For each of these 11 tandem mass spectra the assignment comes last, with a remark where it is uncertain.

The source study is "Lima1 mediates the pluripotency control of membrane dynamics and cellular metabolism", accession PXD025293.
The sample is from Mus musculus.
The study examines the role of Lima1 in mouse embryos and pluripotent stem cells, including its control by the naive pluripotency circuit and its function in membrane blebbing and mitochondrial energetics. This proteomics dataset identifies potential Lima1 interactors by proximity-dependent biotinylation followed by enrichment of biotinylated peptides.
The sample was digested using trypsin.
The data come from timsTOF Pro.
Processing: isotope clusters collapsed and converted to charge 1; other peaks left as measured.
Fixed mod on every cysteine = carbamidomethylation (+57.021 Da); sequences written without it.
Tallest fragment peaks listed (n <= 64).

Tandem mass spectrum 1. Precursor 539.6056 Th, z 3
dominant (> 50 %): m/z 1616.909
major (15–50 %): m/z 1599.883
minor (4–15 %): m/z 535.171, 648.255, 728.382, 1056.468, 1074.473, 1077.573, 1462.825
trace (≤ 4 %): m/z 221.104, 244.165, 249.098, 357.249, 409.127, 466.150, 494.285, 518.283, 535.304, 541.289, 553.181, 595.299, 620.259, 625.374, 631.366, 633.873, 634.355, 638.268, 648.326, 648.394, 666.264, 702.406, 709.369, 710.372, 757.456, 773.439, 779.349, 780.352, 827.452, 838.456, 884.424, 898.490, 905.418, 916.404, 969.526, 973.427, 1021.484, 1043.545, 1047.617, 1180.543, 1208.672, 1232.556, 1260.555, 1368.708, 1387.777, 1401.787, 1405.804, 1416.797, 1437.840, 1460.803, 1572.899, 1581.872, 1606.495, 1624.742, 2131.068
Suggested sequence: (-18.01)-EHCGSILHGTWLPK, 70%
Peak assignments: a2 (221.104), y2 (244.165), b2 (249.098), y3 (357.249), b3 (409.127), b4 (466.150), b5-H2O (535.171), b5 (553.181), a6 (638.268), b6-H2O (648.255), b6 (666.264), b7 (779.349), y7 (838.456), b8 (916.404), b9 (973.427), b10-H2O (1056.468), b10 (1074.473), y11 (1208.672), a11 (1232.556), b11 (1260.555), y12 (1368.708)

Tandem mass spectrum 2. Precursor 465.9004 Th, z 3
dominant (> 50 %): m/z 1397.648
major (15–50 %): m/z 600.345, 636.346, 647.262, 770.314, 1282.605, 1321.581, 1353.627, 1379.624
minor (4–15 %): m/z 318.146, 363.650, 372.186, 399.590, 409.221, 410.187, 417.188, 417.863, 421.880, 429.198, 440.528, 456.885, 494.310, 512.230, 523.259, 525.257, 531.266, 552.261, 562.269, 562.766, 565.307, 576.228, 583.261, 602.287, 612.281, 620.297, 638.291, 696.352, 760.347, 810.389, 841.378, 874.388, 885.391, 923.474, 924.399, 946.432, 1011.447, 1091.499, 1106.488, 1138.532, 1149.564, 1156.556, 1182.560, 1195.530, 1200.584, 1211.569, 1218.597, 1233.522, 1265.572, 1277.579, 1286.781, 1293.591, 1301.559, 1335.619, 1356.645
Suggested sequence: LASHLNLAM(+15.99)CHL, 99%
Formula: C59H98N18O17S2
Bonds covered: 9 of 11
Organism: Mus musculus
Stretches of unproven order: C10-L12
Peak assignments: b4 (409.221), y3 (429.198), y4-CH4SO (512.230), y9++ (562.766), y4 (576.228), b6 (636.346), y5 (647.262), y6-CH4SO (696.352), y6 (760.347), y7-CH4SO (810.389), y7 (874.388), y8-CH4SO (923.474), y10 (1211.569), y11-NH3 (1265.572), y11 (1282.605)

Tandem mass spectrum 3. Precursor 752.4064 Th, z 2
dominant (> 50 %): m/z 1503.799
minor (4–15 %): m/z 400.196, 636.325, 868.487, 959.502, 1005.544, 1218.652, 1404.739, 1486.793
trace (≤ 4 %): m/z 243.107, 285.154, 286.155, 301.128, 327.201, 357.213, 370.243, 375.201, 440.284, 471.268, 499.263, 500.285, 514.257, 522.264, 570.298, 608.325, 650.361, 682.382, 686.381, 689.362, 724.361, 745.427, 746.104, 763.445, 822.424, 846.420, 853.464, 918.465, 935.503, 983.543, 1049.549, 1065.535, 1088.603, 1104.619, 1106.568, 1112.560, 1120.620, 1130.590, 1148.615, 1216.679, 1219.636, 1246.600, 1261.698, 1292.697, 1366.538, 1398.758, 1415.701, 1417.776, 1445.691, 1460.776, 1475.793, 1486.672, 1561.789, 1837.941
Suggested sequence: VWNVHSVLNVLHS, 99%
Formula: C69H106N20O18
Bonds covered: 11 of 12
Organism: Mus musculus
Stretches of unproven order: S6-V7
Peak assignments: y2 (243.107), b2 (286.155), internal VLN (327.201), b3 (400.196), internal LNVL (440.284), a4 (471.268), b4 (499.263), a5 (608.325), b5 (636.325), y6 (682.382), y7-H2O (763.445), b7 (822.424), y8 (868.487), b8 (935.503), y9 (1005.544), b9 (1049.549), y10 (1104.619), a10 (1120.620), b10 (1148.615), y11 (1218.652), b11 (1261.698), b12 (1398.758), y12 (1404.739), prec (1503.799)

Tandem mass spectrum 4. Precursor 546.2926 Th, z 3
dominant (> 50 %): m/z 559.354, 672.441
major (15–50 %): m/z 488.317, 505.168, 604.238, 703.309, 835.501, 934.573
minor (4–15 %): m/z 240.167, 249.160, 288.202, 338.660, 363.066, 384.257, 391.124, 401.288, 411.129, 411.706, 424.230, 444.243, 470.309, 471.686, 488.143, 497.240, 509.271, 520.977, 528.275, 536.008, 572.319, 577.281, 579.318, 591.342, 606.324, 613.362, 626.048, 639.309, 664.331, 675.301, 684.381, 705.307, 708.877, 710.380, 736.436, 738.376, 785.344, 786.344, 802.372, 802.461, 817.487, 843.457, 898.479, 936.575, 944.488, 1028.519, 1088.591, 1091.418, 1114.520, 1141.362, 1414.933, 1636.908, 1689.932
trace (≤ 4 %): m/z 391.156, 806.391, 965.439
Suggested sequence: NDQM(+15.99)VVVYLASLIR, 99%
Formula: C72H121N19O22S
Bonds covered: 9 of 13
Organism: Mus musculus
Stretches of unproven order: N1-M4, I13-R14
Peak assignments: y2 (288.202), y3-NH3 (384.257), y3 (401.288), y4-H2O (470.309), b4-NH3 (488.143), y4 (488.317), b4 (505.168), y5 (559.354), b5 (604.238), b6-CH4SO (639.309), y6 (672.441), b6 (703.309), b7-CH4SO (738.376), b7-NH3 (785.344), b7 (802.372), y7-H2O (817.487), y7 (835.501), y8 (934.573), b8 (965.439)

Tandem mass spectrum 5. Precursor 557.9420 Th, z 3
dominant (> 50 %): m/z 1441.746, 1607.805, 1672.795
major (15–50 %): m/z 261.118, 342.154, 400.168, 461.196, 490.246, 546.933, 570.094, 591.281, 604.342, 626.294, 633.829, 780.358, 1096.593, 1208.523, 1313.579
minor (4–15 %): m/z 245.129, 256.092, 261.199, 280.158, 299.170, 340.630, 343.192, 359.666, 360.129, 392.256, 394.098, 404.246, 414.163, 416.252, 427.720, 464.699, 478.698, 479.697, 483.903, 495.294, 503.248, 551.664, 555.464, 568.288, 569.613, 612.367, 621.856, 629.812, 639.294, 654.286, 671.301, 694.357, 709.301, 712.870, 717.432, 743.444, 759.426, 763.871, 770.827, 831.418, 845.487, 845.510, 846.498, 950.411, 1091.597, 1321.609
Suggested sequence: FGHSM(+15.99)GGHGALICALK, 85%
Formula: C72H114N22O20S2
Bonds covered: 7 of 15
Organism: Mus musculus
Stretches of unproven order: F1-H3, S4-M5, G6-H8, G9-A10, A14-K16
Peak assignments: b3 (342.154), b8++ (414.163), b12++ (591.281), y5 (604.342), b13++ (671.301), y6 (717.432), y8 (845.487), y11 (1096.593)

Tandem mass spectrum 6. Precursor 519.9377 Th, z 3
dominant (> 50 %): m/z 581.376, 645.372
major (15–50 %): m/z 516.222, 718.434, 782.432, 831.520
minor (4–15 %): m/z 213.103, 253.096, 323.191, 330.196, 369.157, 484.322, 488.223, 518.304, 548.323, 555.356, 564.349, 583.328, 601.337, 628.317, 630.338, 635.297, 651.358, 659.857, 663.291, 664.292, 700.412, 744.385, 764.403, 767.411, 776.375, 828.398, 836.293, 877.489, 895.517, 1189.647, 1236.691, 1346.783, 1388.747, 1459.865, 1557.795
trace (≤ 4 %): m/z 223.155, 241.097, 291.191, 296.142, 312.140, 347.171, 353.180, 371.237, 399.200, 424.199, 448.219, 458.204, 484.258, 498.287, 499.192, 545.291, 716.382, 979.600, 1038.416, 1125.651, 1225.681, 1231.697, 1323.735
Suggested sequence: no confident match

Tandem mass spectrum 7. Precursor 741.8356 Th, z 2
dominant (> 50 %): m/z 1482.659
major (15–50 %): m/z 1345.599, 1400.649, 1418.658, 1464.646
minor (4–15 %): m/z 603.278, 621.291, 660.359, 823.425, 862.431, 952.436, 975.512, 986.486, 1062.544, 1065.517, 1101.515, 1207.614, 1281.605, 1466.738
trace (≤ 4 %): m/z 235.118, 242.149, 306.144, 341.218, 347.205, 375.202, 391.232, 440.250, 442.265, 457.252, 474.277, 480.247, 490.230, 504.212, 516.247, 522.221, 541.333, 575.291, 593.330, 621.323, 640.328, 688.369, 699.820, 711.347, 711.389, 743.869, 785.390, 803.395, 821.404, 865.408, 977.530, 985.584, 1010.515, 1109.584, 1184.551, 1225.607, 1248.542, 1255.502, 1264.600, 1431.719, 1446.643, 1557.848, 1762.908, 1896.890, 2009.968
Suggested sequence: HPM(+15.99)DYYWWLR, 99%
Formula: C72H91N17O16S
Bonds covered: 7 of 9
Organism: Mus musculus
Stretches of unproven order: W8-R10
Peak assignments: b2 (235.118), y3-NH3 (457.252), y3 (474.277), y4 (660.359), y5 (823.425), y6 (986.486), y7 (1101.515), y8-CH4SO (1184.551), y8 (1248.542), y9-CH4SO (1281.605), y9 (1345.599), prec (1482.659)

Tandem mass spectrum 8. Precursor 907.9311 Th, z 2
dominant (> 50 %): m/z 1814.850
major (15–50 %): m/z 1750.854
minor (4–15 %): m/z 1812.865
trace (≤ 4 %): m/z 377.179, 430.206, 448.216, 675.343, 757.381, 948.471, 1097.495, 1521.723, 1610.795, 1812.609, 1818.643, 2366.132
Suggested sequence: GM(+15.99)FCFTGLKPEQVER, 60%
Peak assignments: y6 (757.381), y13 (1610.795), prec (1814.850)

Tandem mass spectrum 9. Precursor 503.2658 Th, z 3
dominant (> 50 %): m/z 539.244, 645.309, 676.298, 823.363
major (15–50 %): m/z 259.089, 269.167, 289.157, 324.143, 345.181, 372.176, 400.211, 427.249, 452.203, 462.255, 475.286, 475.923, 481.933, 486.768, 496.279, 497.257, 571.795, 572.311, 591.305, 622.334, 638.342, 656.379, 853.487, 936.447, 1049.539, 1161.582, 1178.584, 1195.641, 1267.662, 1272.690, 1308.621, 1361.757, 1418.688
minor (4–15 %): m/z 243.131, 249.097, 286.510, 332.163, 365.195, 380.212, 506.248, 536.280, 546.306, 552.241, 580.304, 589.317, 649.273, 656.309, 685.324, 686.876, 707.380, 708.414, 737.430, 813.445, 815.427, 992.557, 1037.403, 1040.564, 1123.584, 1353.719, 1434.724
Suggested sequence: unassigned

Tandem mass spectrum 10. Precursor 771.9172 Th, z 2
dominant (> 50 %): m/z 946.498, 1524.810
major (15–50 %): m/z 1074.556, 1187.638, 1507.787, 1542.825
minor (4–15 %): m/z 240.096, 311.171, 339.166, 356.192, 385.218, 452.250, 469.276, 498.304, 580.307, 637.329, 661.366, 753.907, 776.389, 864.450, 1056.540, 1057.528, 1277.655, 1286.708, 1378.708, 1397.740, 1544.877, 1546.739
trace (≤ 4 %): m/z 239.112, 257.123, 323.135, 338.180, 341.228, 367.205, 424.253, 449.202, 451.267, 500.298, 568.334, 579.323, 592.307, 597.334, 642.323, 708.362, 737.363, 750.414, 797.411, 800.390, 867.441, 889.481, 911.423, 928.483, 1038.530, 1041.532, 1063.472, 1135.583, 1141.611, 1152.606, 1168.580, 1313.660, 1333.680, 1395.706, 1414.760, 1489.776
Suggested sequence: QQVLQGLDYLHTK, 99%
Formula: C69H111N19O21
Bonds covered: 10 of 12
Organism: Mus musculus
Stretches of unproven order: H11-K13
Peak assignments: b2-H2O (239.112), b2-NH3 (240.096), b2 (257.123), b3-H2O (338.180), b3-NH3 (339.166), b3 (356.192), y3-H2O (367.205), y3 (385.218), internal GLDY (449.202), b4-H2O (451.267), b4-NH3 (452.250), b4 (469.276), y4 (498.304), b5-H2O (579.323), b5-NH3 (580.307), b5 (597.334), b6-NH3 (637.329), y5 (661.366), b7-NH3 (750.414), y6 (776.389), b8-H2O (864.450), y7 (889.481), y8-H2O (928.483), y8 (946.498), y9-H2O (1056.540), y9-NH3 (1057.528), y9 (1074.556), y10 (1187.638), b11-H2O (1277.655), y11 (1286.708), b12-H2O (1378.708), y12-NH3 (1397.740), y12 (1414.760), prec (1542.825)

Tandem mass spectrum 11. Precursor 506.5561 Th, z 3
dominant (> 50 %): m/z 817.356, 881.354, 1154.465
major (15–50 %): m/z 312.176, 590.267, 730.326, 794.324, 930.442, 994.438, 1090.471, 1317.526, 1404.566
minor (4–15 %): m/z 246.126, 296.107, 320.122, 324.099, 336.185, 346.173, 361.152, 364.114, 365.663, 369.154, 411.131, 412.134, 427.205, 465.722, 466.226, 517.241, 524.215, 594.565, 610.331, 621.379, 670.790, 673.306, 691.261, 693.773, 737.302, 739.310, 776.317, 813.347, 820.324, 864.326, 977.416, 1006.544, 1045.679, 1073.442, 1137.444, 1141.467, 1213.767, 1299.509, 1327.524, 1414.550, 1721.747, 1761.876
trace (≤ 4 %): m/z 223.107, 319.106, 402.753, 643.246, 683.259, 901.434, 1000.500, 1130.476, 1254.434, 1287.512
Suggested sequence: LSYCLSGM(+15.99)YDHR, 99%
Formula: C64H96N18O21S2
Bonds covered: 10 of 11
Organism: Mus musculus
Stretches of unproven order: H11-R12
Peak assignments: internal YC-CO (296.107), y2 (312.176), internal YC (324.099), b3-H2O (346.173), internal CLS (361.152), y5++ (369.154), internal SYC (411.131), y3 (427.205), b4 (524.215), y4 (590.267), y5-CH4SO (673.306), y11-H2O++ (693.773), y6-CH4SO (730.326), y5 (737.302), y6-H2O (776.317), y6 (794.324), y7-CH4SO (817.356), y7-NH3 (864.326), y7 (881.354), y8-CH4SO (930.442), y8-NH3 (977.416), y8 (994.438), b9-H2O (1073.442), y9-CH4SO (1090.471), y9-NH3 (1137.444), y9 (1154.465), y10-H2O (1299.509), y10 (1317.526), y11 (1404.566)